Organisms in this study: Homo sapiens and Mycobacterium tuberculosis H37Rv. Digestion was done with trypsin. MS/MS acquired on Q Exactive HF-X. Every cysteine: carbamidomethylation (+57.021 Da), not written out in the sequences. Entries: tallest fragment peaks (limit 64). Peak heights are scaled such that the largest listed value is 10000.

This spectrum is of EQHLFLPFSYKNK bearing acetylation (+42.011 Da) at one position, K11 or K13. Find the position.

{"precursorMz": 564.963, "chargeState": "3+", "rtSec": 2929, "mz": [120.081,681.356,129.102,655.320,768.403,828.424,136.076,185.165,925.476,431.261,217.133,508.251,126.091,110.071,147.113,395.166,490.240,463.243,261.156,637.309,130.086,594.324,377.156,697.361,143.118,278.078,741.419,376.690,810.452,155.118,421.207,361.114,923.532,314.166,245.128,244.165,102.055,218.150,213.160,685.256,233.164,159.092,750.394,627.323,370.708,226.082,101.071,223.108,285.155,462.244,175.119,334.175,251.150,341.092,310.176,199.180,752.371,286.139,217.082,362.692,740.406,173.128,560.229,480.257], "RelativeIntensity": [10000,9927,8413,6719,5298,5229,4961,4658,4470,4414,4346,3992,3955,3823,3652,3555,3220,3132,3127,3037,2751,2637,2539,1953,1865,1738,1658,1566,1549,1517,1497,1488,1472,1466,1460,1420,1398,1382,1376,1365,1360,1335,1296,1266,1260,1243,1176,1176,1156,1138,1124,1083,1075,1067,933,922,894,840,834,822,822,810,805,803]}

The modification lies on K11, hence EQHLFLPFSYK(+42.01)NK. The ion evidence from y1 at 147.113 and y2 at 261.156 matches a modified K11 and not a modification on K13.

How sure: 90%
Fragment assignments: 101.07 = Imm-Q, 102.06 = a1, 110.07 = Imm-H, 120.08 = Imm-F, 126.09 = Imm-K(ac)-17, 129.10 = y1-18, 130.09 = y1-17, 136.08 = Imm-Y, 143.12 = Imm-K(ac), 147.11 = y1, 217.13 = internal PF-28, 245.13 = internal PF, 251.15 = internal HL, 261.16 = y2, 285.16 = internal K(+42.01)N, 334.18 = internal YK(+42.01), 377.16 = b3-18, 395.17 = b3, 421.21 = internal SYK(+42.01), 431.26 = y3, 463.24 = y7^2, 480.26 = a4, 490.24 = b4-18, 508.25 = b4, 594.32 = y4, 627.32 = a5, 637.31 = b5-18, 655.32 = b5, 681.36 = y5, 740.41 = a6, 750.39 = b6-18, 768.40 = b6, 828.42 = y6, 925.48 = y7